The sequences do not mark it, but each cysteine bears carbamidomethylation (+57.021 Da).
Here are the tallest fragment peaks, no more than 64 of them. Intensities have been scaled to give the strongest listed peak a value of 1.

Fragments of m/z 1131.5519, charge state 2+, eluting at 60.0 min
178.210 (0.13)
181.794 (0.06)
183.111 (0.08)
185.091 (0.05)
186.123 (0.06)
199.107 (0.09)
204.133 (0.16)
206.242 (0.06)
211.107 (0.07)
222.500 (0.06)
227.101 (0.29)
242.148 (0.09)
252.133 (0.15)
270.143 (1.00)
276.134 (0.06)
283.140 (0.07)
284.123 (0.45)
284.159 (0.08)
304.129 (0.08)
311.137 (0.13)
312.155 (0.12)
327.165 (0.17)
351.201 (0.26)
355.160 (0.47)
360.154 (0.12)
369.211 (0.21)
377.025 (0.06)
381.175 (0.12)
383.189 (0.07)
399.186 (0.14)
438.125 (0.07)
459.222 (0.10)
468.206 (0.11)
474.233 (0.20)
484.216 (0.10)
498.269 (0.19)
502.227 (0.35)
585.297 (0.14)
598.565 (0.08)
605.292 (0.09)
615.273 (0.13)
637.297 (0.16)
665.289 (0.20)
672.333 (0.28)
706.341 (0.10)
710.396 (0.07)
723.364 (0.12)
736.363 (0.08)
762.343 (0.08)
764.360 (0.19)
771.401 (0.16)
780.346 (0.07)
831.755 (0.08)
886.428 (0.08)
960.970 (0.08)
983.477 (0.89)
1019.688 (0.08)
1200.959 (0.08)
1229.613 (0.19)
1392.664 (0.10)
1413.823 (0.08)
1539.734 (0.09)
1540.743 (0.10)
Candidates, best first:
1. [Acetyl]-INVPEGAFYVFPDVSSFFGK (80%)
2. anything else (20%)
Observed mass: 2261.089 Da
Peak assignments:
m/z 270.143: b(2)
m/z 983.477: y(9)
m/z 355.160: int PEGA
m/z 284.123: int PEG
m/z 502.227: int PEGAF
m/z 227.101: int PE
m/z 672.333: y(6)
m/z 351.201: y(3)
m/z 369.211: b(3)
m/z 665.289: int PEGAFY
m/z 1229.613: y(11)
m/z 498.269: y(4)
m/z 771.401: y(7)
m/z 204.133: y(2)
m/z 252.133: b(2)-H2O
m/z 585.297: y(5)
m/z 399.186: int PDVS
m/z 311.137: int FY
m/z 312.155: int PDV
m/z 360.154: int FPD
m/z 723.364: b(7)
m/z 706.341: b(7)-NH3
m/z 1392.664: y(12)
m/z 459.222: int VFPD
m/z 1540.743: y(13) isotope
m/z 242.148: a(2)
m/z 1539.734: y(13)
m/z 199.107: int PE-CO
m/z 886.428: y(8)
m/z 283.140: int FY-CO
m/z 383.189: int VPEG
m/z 276.134: int GAF
m/z 186.123: y(2)-H2O

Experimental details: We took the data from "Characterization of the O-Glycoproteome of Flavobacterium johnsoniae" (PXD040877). Sampled organism(s): Flavobacterium johnsoniae UW101. Recorded for this sample: strain: UW101; material: soluble fraction; extract: SDS-PAGE gel bands, trypsin digest. The peptides result from digestion with trypsin. Instrument of acquisition: Orbitrap Fusion Lumos.